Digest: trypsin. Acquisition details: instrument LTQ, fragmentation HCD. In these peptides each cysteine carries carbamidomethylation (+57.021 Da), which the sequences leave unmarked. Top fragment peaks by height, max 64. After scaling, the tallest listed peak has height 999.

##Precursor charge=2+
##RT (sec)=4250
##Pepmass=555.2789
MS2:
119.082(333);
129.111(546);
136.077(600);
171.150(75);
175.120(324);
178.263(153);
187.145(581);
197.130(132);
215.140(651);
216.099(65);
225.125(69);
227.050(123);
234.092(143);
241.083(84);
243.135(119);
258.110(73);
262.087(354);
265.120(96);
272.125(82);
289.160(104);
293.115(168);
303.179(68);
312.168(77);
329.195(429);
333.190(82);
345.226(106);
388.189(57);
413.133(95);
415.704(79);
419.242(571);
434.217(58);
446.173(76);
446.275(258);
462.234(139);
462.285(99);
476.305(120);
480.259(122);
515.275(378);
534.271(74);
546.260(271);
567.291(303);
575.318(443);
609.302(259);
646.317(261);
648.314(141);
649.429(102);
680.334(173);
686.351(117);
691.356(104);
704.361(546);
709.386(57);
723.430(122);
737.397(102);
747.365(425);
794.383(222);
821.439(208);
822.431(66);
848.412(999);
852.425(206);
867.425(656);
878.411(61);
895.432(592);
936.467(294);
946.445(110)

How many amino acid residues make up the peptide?
Peptide length = 9 residues.

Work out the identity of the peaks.
  175.120 y1 +R
  345.226 y3 +GI
  446.275 y4 +T
  575.318 y5 +E
  704.361 y6 +E
  867.425 y7 +Y
  434.217 y7(2+)
  243.135 b2 +EL
  686.351 y6-H2O
  225.125 b2-H2O
  388.189 b3-H2O
  215.140 a2
  136.077 imm Y

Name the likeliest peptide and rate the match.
{"ELYEETGIR": 0.99}
Likely co-fragmented peptide: TCTTMWPGR (2+, m/z 555.25): b2 262.087, y3 329.195, y4 515.275, y5 646.317, y6 747.365, y7 848.412